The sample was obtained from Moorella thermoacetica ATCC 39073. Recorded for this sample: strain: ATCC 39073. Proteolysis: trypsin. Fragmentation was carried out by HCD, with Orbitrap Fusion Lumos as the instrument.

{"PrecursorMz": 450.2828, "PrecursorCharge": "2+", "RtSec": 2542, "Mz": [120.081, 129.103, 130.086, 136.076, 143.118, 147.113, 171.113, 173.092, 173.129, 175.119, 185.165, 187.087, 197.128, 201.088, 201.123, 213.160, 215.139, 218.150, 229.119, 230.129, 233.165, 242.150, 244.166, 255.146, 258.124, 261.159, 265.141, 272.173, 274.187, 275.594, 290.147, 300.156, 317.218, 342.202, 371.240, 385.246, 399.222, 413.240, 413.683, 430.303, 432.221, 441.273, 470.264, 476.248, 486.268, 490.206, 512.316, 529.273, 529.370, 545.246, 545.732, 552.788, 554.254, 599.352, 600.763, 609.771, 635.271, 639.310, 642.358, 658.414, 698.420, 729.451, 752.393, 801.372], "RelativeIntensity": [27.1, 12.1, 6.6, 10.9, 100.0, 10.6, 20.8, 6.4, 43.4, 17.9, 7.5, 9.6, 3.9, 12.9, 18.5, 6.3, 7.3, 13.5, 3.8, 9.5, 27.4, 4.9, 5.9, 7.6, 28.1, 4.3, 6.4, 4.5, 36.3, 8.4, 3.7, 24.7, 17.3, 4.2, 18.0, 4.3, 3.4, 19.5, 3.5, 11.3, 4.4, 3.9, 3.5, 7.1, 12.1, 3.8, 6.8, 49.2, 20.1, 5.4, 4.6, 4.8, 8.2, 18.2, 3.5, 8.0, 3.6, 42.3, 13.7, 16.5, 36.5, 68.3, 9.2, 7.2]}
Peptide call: GIAEVIVAK (confidence 99%)
Molecular formula: C41H74N10O12
Fragment ions:
| m/z | ion |
|---|---|
| 129.103 | y1-H2O |
| 130.086 | y1-NH3 |
| 143.118 | a2 |
| 147.113 | y1 |
| 171.113 | b2 |
| 201.123 | y2-NH3 |
| 218.150 | y2 |
| 242.150 | b3 |
| 300.156 | internal-AEV |
| 317.218 | y3 |
| 342.202 | internal-EVI |
| 413.240 | internal-IAEV |
| 430.303 | y4 |
| 441.273 | precursor-H2O^2 |
| 470.264 | b5 |
| 529.370 | y5 |
| 658.414 | y6 |
| 729.451 | y7 |
Apparently also in the isolation window: TVVLDVPR, 2+, precursor 449.77. Ions: y1 175.119, y2 272.173, y3 371.240, y4 486.268, y5 599.352, y6 698.420